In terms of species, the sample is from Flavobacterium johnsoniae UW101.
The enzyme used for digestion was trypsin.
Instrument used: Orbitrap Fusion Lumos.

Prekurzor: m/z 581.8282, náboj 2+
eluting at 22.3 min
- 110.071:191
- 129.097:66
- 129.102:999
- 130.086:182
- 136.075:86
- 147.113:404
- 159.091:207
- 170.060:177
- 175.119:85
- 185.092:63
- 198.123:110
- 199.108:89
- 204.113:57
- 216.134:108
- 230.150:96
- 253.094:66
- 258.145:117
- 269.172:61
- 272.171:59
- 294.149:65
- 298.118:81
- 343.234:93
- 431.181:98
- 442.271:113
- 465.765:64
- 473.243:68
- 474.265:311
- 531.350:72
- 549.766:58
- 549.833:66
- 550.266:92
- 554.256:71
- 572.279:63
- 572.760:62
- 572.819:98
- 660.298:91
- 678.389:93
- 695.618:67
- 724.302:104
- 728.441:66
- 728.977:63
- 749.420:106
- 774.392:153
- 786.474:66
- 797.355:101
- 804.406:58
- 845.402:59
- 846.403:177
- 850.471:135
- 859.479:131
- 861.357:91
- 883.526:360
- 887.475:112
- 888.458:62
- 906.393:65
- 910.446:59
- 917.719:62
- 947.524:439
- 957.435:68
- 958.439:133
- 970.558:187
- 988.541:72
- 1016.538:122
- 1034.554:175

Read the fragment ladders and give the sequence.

The precursor at m/z 581.8282 with charge 2+ has a neutral mass of 1161.642 Da.

y ladder (C-terminus first), start = water + proton (19.018):
y1 147.113: +128.095 = K
y ion 531.350: +384.237 = a gap of unknown composition
y ion 678.389: +147.039 = M(+15.99)
y ion 749.420: +71.031 = A
y ion 850.471: +101.051 = T
y ion 947.524: +97.053 = P
y ion 1034.554: +87.030 = S
Last y ion to MH+: 128.10 = K

b ladder as read from the N-terminus, with a proton (1.007) as the base:
b2 216.134: +215.127 = possibly K + S (order not shown)
b ion 1016.538: +800.404 = a gap of unknown composition
Last b ion to MH+ minus water: 128.10 = K

From these steps alone: KSPTAM(ox)[384.237]K.

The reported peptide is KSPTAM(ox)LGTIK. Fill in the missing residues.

Gap 384.237 -> LGTI (384.237)
The peptide's calculated mass is 1161.643 Da.

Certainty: very strong, 99%
Marked peaks:
| m/z | ion |
|---|---|
| 147.113 | y1 |
| 531.350 | y5 |
| 678.389 | y6 |
| 749.420 | y7 |
| 850.471 | y8 |
| 947.524 | y9 |
| 474.265 | y9 2+ |
| 1034.554 | y10 |
| 216.134 | b2 |
| 1016.538 | b10 |
| 129.102 | y1-H2O |
| 130.086 | y1-NH3 |
| 343.234 | y3-H2O |
| 786.474 | y8-CH4SO |
| 883.526 | y9-CH4SO |
| 970.558 | y10-CH4SO |
| 198.123 | b2-H2O |
| 199.108 | b2-NH3 |
| 549.833 | prec-CH4SO 2+ |
| 572.819 | prec-H2O 2+ |